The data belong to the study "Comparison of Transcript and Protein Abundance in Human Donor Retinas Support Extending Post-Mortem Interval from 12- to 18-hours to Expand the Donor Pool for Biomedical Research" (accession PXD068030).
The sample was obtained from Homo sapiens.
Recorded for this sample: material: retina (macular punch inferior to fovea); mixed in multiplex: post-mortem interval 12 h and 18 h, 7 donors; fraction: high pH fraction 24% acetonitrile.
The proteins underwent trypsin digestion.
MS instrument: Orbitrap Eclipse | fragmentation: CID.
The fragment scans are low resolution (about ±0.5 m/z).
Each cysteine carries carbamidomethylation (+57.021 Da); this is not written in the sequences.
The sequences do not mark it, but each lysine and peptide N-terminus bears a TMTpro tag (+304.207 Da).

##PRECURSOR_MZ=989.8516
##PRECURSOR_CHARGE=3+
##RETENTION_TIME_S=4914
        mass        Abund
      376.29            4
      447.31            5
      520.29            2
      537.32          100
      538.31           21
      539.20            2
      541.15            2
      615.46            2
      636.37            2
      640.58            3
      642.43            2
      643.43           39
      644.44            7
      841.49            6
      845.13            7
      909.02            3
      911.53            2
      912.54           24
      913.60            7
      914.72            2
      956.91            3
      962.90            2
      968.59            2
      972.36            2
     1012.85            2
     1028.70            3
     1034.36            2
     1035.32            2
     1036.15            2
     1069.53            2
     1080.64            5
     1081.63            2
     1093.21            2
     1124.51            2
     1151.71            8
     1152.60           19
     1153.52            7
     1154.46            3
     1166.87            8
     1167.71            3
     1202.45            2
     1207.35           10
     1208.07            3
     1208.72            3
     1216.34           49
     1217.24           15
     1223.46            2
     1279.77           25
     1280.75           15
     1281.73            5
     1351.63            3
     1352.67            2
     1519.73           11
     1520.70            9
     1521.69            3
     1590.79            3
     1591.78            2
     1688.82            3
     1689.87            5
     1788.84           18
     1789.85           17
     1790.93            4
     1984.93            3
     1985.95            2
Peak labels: 537.32 is y5+, 636.37 is y6+, 1069.53 is y10+, 1688.82 is y15+, 845.13 is y15++, 909.02 is y17++, 1028.70 is y20++, 376.29 is b1+, 447.31 is b2+, 643.43 is b4+, 841.49 is b6+, 912.54 is b7+, 1080.64 is b9+, 1151.71 is b10+, 1208.72 is b11+, 1279.77 is b12+, 1166.87 is b21++, 1216.34 is b22++, 1207.35 is b22-H2O++, 538.31 is y5+ isotope, 644.44 is b4+ isotope, 913.60 is b7+ isotope, 1081.63 is b9+ isotope, 1280.75 is b12+ isotope
Match: AAPVPTAPAAGAPLM[+15.9949]DFGNDFVPPAPR
Confidence in the match: very likely, 95%
Elemental formula: C129[13C]7H208N32[15N]2O38S
Theoretical neutral mass: 2966.5285 Da
Precursor mass error: +1.5 ppm
Matched intensity: 67%
Protein match: Reticulon-4 (RTN4, Q9NQC3)
Protein positions: 65-91
Residues whose order the peaks leave open: P3-V4, P5-T6, P8-A9, P13-F17, G18-F21, P23-R27